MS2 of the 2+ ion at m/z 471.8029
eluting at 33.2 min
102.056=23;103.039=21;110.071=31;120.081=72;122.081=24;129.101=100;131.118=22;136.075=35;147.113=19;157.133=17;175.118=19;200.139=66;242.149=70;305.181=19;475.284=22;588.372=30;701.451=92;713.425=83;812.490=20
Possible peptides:
#1 IQLIAVGTK (near certain)
Molecular formula: C43H79N11O12 | Theoretical neutral mass: 941.5910 Da | Precursor error: +0.3 ppm | Share of listed intensity explained: 47% | Backbone bonds with an ion: 5 of 8 | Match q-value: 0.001 | Organism: Vibrio cholerae | Precursor neutral mass: 941.591 Da | Order taken from the database: I1-Q2, A5-V6, G7-T8
Peak identities:
129.101 y_1-18
147.113 y_1
242.149 b_2
305.181 y_3
475.284 y_5
588.372 y_6
701.451 y_7
812.490 y_8-17

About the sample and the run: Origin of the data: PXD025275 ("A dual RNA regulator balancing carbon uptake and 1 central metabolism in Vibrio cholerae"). Sample from Vibrio cholerae O1 biovar El Tor str. N16961. Recorded for this sample: material: cell lysate immunoprecipitate; genotype: wild type with SPA-tagged vcdP over-expression plasmid; treatment: anti-FLAG pull-down; medium: LB; time: mid-log phase. Protease for the digest: trypsin. Run on Q Exactive Plus, fragmented with HCD.